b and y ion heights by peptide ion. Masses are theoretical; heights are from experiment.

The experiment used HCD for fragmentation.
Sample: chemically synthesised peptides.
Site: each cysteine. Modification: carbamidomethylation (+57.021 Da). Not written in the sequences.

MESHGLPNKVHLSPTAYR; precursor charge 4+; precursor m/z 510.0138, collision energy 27
175.119 <3> "y1"
261.090 <3> "b2"
304.164 <17> "y5++"
328.147 <1> "b6++"
347.680 <2> "y6++"
348.122 <1> "b3"
409.219 <4> "y3"
448.568 <1> "b12+++"
461.589 <5> "y12+++"
472.751 <2> "y8++"
477.578 <9> "b13+++"
509.929 <30> "b14+++"
510.267 <100> "y4"
542.203 <2> "b5"
563.978 <3> "y15+++"
586.333 <2> "y10++"
592.988 <11> "y16+++"
607.320 <19> "y5"
615.806 <5> "b11++"
636.003 <12> "y17+++"
655.287 <4> "b6"
672.348 <2> "b12++"
691.881 <12> "y12++"
694.352 <6> "y6"
715.864 <7> "b13++"
776.933 <2> "y14++"
807.436 <2> "y7"
944.495 <3> "y8"

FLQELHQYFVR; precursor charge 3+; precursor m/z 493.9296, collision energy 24
175.119 <2> "y1"
261.160 <19> "b2"
274.187 <1> "y2"
356.692 <1> "y5++"
384.706 <1> "b6++"
389.218 <2> "b3"
421.256 <3> "y3"
425.222 <7> "y6++"
448.735 <1> "b7++"
481.764 <9> "y7++"
518.261 <1> "b4"
546.285 <18> "y8++"
584.319 <5> "y4"
610.315 <100> "y9++"
631.345 <1> "b5"
666.857 <45> "y10++"
712.378 <8> "y5"
768.404 <1> "b6"
849.437 <5> "y6"
962.521 <3> "y7"
1059.526 <1> "b8"
1091.563 <1> "y8"

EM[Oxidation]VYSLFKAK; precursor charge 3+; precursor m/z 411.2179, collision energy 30
147.113 <18> "y1"
218.150 <35> "y2"
247.160 <11> "y4++"
277.085 <14> "b2"
303.702 <9> "y5++"
346.245 <37> "y3"
376.154 <7> "b3"
428.750 <37> "y7++"
478.284 <22> "y8++"
493.313 <89> "y4"
539.217 <1> "b4"
551.802 <1> "y9++"
606.397 <34> "y5"
626.249 <1> "b5"
693.429 <100> "y6"
856.493 <34> "y7"

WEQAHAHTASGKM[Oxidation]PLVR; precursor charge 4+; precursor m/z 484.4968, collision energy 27
175.119 <10> "y1"
242.666 <12> "y4++"
274.187 <5> "y2"
316.129 <13> "b2"
316.183 <12> "y5++"
430.694 <3> "b7++"
452.258 <6> "y8++"
474.254 <6> "y13+++"
484.324 <100> "y4"
497.933 <15> "y14+++"
538.300 <15> "y10++"
540.619 <12> "y15+++"
560.252 <5> "b10++"
583.634 <27> "y16+++"
588.763 <5> "b11++"
606.830 <4> "y11++"
631.360 <8> "y5"
652.810 <23> "b12++"
710.878 <6> "y13++"
726.328 <17> "b13++"

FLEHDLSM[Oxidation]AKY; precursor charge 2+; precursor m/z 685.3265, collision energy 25
182.081 <10> "y1"
261.160 <31> "b2"
310.176 <22> "y2"
381.213 <9> "y3"
390.202 <11> "b3"
490.729 <34> "y8++"
495.223 <9> "b8++"
527.261 <16> "b4"
528.249 <8> "y4"
530.742 <5> "b9++"
555.250 <60> "y9++"
594.790 <49> "b10++"
611.792 <23> "y10++"
615.281 <20> "y5"
642.288 <16> "b5"
728.365 <17> "y6"
755.372 <20> "b6"
842.404 <13> "b7"
843.392 <42> "y7"
980.451 <36> "y8"
989.440 <27> "b8"
1060.477 <100> "b9"
1109.493 <32> "y9"

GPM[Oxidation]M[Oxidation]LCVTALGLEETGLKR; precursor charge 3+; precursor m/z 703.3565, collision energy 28
155.081 <88> "b2"
175.119 <34> "y1"
287.687 <9> "y5++"
302.117 <15> "b3"
352.208 <9> "y6++"
416.730 <10> "y7++"
449.152 <18> "b4"
473.319 <9> "y4"
501.783 <40> "y9++"
558.325 <34> "y10++"
562.236 <19> "b5"
574.367 <30> "y5"
593.843 <12> "y11++"
644.367 <20> "y12++"
693.901 <13> "y13++"
722.267 <7> "b6"
773.917 <74> "y14++"
821.335 <8> "b7"
830.459 <51> "y15++"
832.452 <83> "y7"
903.976 <39> "y16++"
977.494 <33> "y17++"
993.420 <33> "b9"
1002.558 <100> "y9"
1106.504 <12> "b10"
1115.642 <18> "y10"
1163.526 <16> "b11"
1276.610 <9> "b12"
1287.727 <12> "y12"

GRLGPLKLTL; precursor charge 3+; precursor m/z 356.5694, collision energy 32
132.102 <34> "y1"
214.130 <30> "b2"
233.150 <8> "y2"
241.148 <19> "b5++"
327.214 <12> "b3"
346.234 <6> "y3"
384.235 <100> "b4"
418.279 <14> "b8++"
468.803 <10> "b9++"
474.329 <15> "y4"
587.413 <6> "y5"
594.372 <39> "b6"
722.467 <12> "b7"

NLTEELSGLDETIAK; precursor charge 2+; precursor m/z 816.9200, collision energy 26
147.113 <9> "y1"
218.150 <9> "y2"
228.134 <49> "b2"
329.182 <14> "b3"
331.234 <8> "y3"
432.282 <6> "y4"
458.225 <10> "b4"
561.324 <7> "y5"
587.267 <19> "b5"
676.351 <19> "y6"
700.351 <7> "b6"
703.357 <7> "y13++"
759.898 <7> "y14++"
789.435 <11> "y7"
846.457 <62> "y8"
933.489 <100> "y9"
1046.573 <48> "y10"
1175.615 <41> "y11"
1304.658 <46> "y12"
1405.706 <65> "y13"

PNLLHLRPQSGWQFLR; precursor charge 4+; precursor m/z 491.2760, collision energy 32
175.119 <40> "y1"
212.103 <28> "b2"
218.139 <5> "y3++"
282.177 <5> "b7+++"
288.169 <4> "b5++"
288.203 <26> "y2"
325.187 <31> "b3"
357.214 <5> "b9+++"
386.224 <5> "b10+++"
405.232 <8> "b11+++"
422.761 <10> "b7++"
435.271 <100> "y3"
438.271 <9> "b4"
463.258 <2> "y11+++"
467.258 <12> "b12+++"
508.944 <10> "y12+++"
535.317 <15> "b9++"
546.639 <4> "y13+++"
563.330 <73> "y4"
575.330 <11> "b5"
578.833 <9> "b10++"
584.334 <7> "y14+++"
607.344 <92> "b11++"
622.348 <18> "y15+++"
637.841 <9> "y10++"
688.414 <7> "b6"
694.383 <24> "y11++"
700.383 <25> "b12++"
749.409 <9> "y5"
762.913 <15> "y12++"
764.413 <10> "b13++"
806.431 <4> "y6"
819.455 <9> "y13++"
844.515 <7> "b7"
1213.680 <4> "b11"

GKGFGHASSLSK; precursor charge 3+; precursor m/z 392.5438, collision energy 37
147.113 <81> "y1"
186.124 <41> "b2"
234.145 <100> "y2"
292.651 <15> "b6++"
347.229 <9> "y3"
365.198 <24> "y7++"
390.214 <10> "b4"
393.709 <13> "y8++"
434.261 <14> "y4"
467.243 <14> "y9++"
495.754 <10> "y10++"
521.293 <21> "y5"
592.330 <43> "y6"
729.389 <11> "y7"
786.410 <14> "y8"

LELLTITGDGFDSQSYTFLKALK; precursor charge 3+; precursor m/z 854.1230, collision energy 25
147.113 <4> "y1"
243.134 <75> "b2"
260.197 <4> "y2"
331.234 <7> "y3"
356.218 <76> "b3"
459.329 <4> "y4"
469.302 <15> "b4"
570.350 <15> "b5"
572.413 <2> "y5"
643.361 <2> "y11++"
683.434 <5> "b6"
700.875 <2> "y12++"
774.409 <2> "y13++"
784.482 <3> "b7"
802.920 <13> "y14++"
820.529 <2> "y7"
860.433 <14> "y15++"
888.944 <48> "y16++"
939.468 <97> "y17++"
983.592 <3> "y8"
996.010 <57> "y18++"
1046.533 <100> "y19++"
1070.625 <5> "y9"
1103.076 <37> "y20++"
1159.618 <28> "y21++"
1160.620 <19> "b11"
1285.715 <5> "y11"
1400.742 <3> "y12"

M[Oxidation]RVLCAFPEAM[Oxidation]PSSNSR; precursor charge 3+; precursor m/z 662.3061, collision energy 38
175.119 <11> "y1"
262.151 <3> "y2"
304.144 <2> "b2"
324.159 <6> "y6++"
338.667 <6> "b5++"
374.186 <3> "b6++"
376.194 <3> "y3"
397.677 <1> "y7++"
403.212 <4> "b3"
447.720 <2> "b7++"
463.226 <8> "y4"
496.246 <4> "b8++"
516.296 <14> "b4"
546.243 <6> "y10++"
550.258 <14> "y5"
647.311 <100> "y6"
676.327 <13> "b5"
747.364 <39> "b6"
794.346 <9> "y7"
865.383 <9> "y8"
894.432 <32> "b7"
994.426 <4> "y9"
1091.479 <6> "y10"
1120.528 <3> "b9"
1191.565 <1> "b10"

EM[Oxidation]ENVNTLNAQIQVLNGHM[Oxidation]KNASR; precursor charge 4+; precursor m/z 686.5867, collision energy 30
175.119 <23> "y1"
447.231 <10> "y4"
515.746 <10> "y9++"
520.171 <13> "b4"
537.951 <12> "y14+++"
572.288 <32> "y10++"
619.239 <29> "b5"
621.822 <40> "y11++"
637.339 <23> "y17+++"
685.852 <100> "y12++"
742.394 <94> "y13++"
766.372 <29> "b20+++"
806.423 <39> "y14++"
828.065 <16> "b22+++"
834.330 <25> "b7"
841.941 <41> "y15++"
898.963 <94> "y16++"
916.442 <23> "y8"
955.505 <18> "y17++"

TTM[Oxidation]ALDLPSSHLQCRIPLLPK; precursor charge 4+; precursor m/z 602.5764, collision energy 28
147.113 <16> "y1"
203.103 <44> "b2"
244.166 <32> "y2"
350.138 <13> "b3"
421.175 <12> "b4"
458.939 <8> "y11+++"
534.259 <7> "b5"
549.312 <66> "y14+++"
587.006 <46> "y15+++"
625.349 <27> "y16+++"
663.043 <37> "y17+++"
686.722 <52> "y18+++"
687.906 <11> "y11++"
735.734 <73> "y19+++"
774.938 <18> "y13++"
823.464 <100> "y14++"
880.006 <10> "y15++"
937.519 <33> "y16++"
994.062 <9> "y17++"